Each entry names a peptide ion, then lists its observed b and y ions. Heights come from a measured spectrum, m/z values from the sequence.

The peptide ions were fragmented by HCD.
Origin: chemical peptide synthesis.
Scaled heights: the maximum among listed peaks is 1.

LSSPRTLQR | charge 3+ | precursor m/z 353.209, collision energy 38
(175.119, 0.92) [y1]
(201.123, 0.06) [b2]
(303.178, 0.12) [y2]
(337.209, 0.03) [y5^2]
(385.735, 0.33) [y6^2]
(416.262, 0.23) [y3]
(429.251, 0.25) [y7^2]
(472.767, 1.00) [y8^2]
(517.309, 0.71) [y4]
(642.357, 0.12) [b6]
(755.441, 0.03) [b7]

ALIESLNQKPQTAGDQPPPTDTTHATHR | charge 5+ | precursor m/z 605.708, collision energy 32
(175.119, 0.07) [y1]
(185.128, 0.22) [b2]
(298.213, 0.08) [b3]
(311.164, 0.03) [y5^2]
(361.688, 0.01) [y6^2]
(379.520, 0.02) [y10^3]
(411.871, 0.14) [y11^3]
(412.212, 0.13) [y7^2]
(413.226, 0.06) [y3]
(427.255, 0.04) [b4]
(444.221, 0.27) [y12^3]
(469.726, 0.03) [y8^2]
(484.263, 0.08) [y4]
(514.287, 0.03) [b5]
(520.249, 0.07) [y9^2]
(525.250, 0.02) [y14^3]
(568.776, 0.49) [y10^2]
(617.302, 1.00) [y11^2]
(621.322, 0.07) [y5]
(627.371, 0.01) [b6]
(662.367, 0.01) [b12^2]
(665.829, 0.48) [y12^2]
(719.354, 0.01) [y20^3]
(722.369, 0.06) [y6]
(729.858, 0.01) [y13^2]
(741.414, 0.01) [b7]
(783.910, 0.01) [b15^2]
(800.055, 0.01) [y22^3]
(815.882, 0.01) [y15^2]
(823.417, 0.06) [y7]
(851.401, 0.01) [y16^2]
(869.473, 0.02) [b8]
(938.444, 0.04) [y8]
(997.568, 0.01) [b9]
(1014.480, 0.01) [y19^2]
(1039.492, 0.04) [y9]
(1136.544, 0.09) [y10]
(1142.557, 0.01) [y21^2]
(1222.679, 0.01) [b11]
(1233.597, 0.05) [y11]
(1330.650, 0.01) [y12]
(1566.812, 0.01) [b15]

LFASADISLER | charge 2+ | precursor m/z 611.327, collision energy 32
(175.119, 0.13) [y1]
(261.160, 0.76) [b2]
(304.162, 0.03) [y2]
(309.184, 0.01) [y5^2]
(332.197, 0.13) [b3]
(402.217, 0.01) [y7^2]
(417.246, 0.04) [y3]
(419.229, 0.02) [b4]
(445.733, 0.01) [y8^2]
(481.251, 0.01) [y9^2]
(490.266, 0.01) [b5]
(504.278, 0.21) [y4]
(554.785, 0.01) [y10^2]
(605.293, 0.01) [b6]
(617.362, 0.31) [y5]
(718.377, 0.01) [b7]
(732.389, 0.25) [y6]
(803.426, 0.22) [y7]
(805.409, 0.01) [b8]
(890.458, 0.52) [y8]
(961.495, 1.00) [y9]
(1108.563, 0.12) [y10]

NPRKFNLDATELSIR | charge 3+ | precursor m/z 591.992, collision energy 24
(175.119, 0.13) [y1]
(288.203, 0.03) [y2]
(322.187, 0.03) [b5^2]
(359.708, 0.07) [y6^2]
(368.204, 0.05) [b3]
(375.235, 0.23) [y3]
(379.209, 0.08) [b6^2]
(435.751, 0.35) [b7^2]
(488.319, 0.48) [y4]
(493.264, 1.00) [b8^2]
(496.299, 0.04) [b4]
(509.282, 0.02) [y9^2]
(528.783, 0.43) [b9^2]
(579.307, 0.34) [b10^2]
(617.362, 0.49) [y5]
(643.367, 0.05) [b5]
(643.828, 0.33) [b11^2]
(700.370, 0.13) [b12^2]
(718.409, 0.60) [y6]
(743.886, 0.06) [b13^2]
(757.410, 0.06) [b6]
(789.446, 0.62) [y7]
(800.428, 0.04) [b14^2]
(830.462, 0.03) [y14^2]
(870.494, 0.04) [b7]
(904.473, 0.45) [y8]
(985.521, 0.03) [b8]
(1017.557, 0.09) [y9]
(1056.558, 0.03) [b9]

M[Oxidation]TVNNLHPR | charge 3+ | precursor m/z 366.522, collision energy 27
(136.589, 0.01) [y2^2]
(175.119, 0.15) [y1]
(205.119, 0.06) [y3^2]
(249.090, 0.06) [b2]
(261.661, 0.04) [y4^2]
(272.172, 1.00) [y2]
(318.682, 0.14) [y5^2]
(348.159, 0.01) [b3]
(375.704, 0.68) [y6^2]
(409.231, 0.54) [y3]
(425.238, 0.53) [y7^2]
(462.202, 0.04) [b4]
(475.762, 0.04) [y8^2]
(522.315, 0.23) [y4]
(576.245, 0.02) [b5]
(636.358, 0.23) [y5]
(689.329, 0.02) [b6]
(750.401, 0.28) [y6]
(849.469, 0.01) [y7]

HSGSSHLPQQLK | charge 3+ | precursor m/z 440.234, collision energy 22
(147.113, 0.04) [y1]
(225.098, 0.04) [b2]
(260.197, 0.01) [y2]
(282.120, 0.01) [b3]
(297.125, 0.76) [b6^2]
(307.187, 0.17) [y5^2]
(353.667, 0.59) [b7^2]
(363.729, 0.08) [y6^2]
(369.152, 0.01) [b4]
(388.255, 0.01) [y3]
(402.193, 0.01) [b8^2]
(432.259, 0.02) [y7^2]
(456.184, 0.05) [b5]
(466.223, 0.03) [b9^2]
(475.775, 0.01) [y8^2]
(530.252, 0.10) [b10^2]
(547.801, 0.07) [y10^2]
(586.794, 0.06) [b11^2]
(591.317, 0.21) [y11^2]
(593.243, 0.28) [b6]
(613.367, 1.00) [y5]
(706.327, 0.06) [b7]
(726.451, 0.10) [y6]

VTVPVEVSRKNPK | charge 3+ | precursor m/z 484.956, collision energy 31
(147.113, 0.08) [y1]
(201.123, 0.15) [b2]
(244.166, 0.07) [y2]
(358.208, 0.02) [y3]
(414.756, 0.01) [y7^2]
(479.277, 0.04) [y8^2]
(528.812, 0.06) [y9^2]
(577.338, 1.00) [y10^2]
(626.872, 0.33) [y11^2]
(677.396, 0.16) [y12^2]
(729.437, 0.02) [y6]
(828.505, 0.03) [y7]
(957.548, 0.05) [y8]
(1056.616, 0.02) [y9]
(1153.669, 0.02) [y10]

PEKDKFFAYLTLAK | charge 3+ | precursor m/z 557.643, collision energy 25
(147.113, 0.58) [y1]
(218.150, 0.25) [y2]
(227.103, 0.51) [b2]
(299.663, 0.16) [b5^2]
(373.198, 0.60) [b6^2]
(432.282, 0.25) [y4]
(446.732, 0.92) [b7^2]
(470.225, 0.09) [b4]
(482.250, 0.81) [b8^2]
(537.305, 0.12) [y9^2]
(545.366, 0.38) [y5]
(563.782, 0.44) [b9^2]
(598.320, 0.23) [b5]
(620.324, 0.22) [b10^2]
(658.866, 0.15) [y11^2]
(670.848, 0.26) [b11^2]
(708.429, 0.69) [y6]
(722.914, 1.00) [y12^2]
(727.390, 0.30) [b12^2]
(762.909, 0.25) [b13^2]
(787.435, 0.68) [y13^2]
(926.535, 0.25) [y8]

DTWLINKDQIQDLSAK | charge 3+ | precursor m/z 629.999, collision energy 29
(147.113, 0.11) [y1]
(217.082, 0.14) [b2]
(218.150, 0.07) [y2]
(305.182, 0.12) [y3]
(331.179, 0.01) [y6^2]
(387.721, 0.02) [y7^2]
(403.161, 0.25) [b3]
(418.266, 0.15) [y4]
(493.751, 0.02) [b8^2]
(516.245, 0.13) [b4]
(533.293, 0.14) [y5]
(557.780, 0.01) [b9^2]
(573.312, 0.17) [y10^2]
(614.322, 0.01) [b10^2]
(629.329, 0.03) [b5]
(630.333, 1.00) [y11^2]
(661.352, 0.32) [y6]
(678.351, 0.12) [b11^2]
(686.875, 0.75) [y12^2]
(743.417, 0.64) [y13^2]
(774.436, 0.15) [y7]
(792.407, 0.01) [b13^2]
(836.457, 0.25) [y14^2]
(871.467, 0.01) [b7]
(902.494, 0.08) [y8]
(986.494, 0.02) [b8]
(1017.521, 0.18) [y9]
(1114.553, 0.07) [b9]
(1145.616, 0.05) [y10]
(1259.659, 0.04) [y11]
(1372.743, 0.01) [y12]

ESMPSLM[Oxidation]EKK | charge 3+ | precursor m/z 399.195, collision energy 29
(147.113, 0.16) [y1]
(217.082, 0.03) [b2]
(275.208, 0.14) [y2]
(276.147, 0.01) [y4^2]
(332.689, 0.01) [y5^2]
(376.205, 0.10) [y6^2]
(404.250, 0.04) [y3]
(424.731, 1.00) [y7^2]
(490.251, 0.04) [y8^2]
(551.286, 0.12) [y4]
(664.370, 0.14) [y5]
(751.402, 0.36) [y6]
(848.455, 0.12) [y7]

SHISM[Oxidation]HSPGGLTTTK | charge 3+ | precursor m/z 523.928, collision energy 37
(147.113, 0.42) [y1]
(225.098, 1.00) [b2]
(248.160, 0.14) [y2]
(338.182, 0.17) [b3]
(355.158, 0.08) [b6^2]
(398.674, 0.10) [b7^2]
(425.214, 0.11) [b4]
(450.256, 0.13) [y4]
(572.250, 0.17) [b5]
(677.383, 0.11) [y7]
(774.436, 0.34) [y8]
(861.468, 0.13) [y9]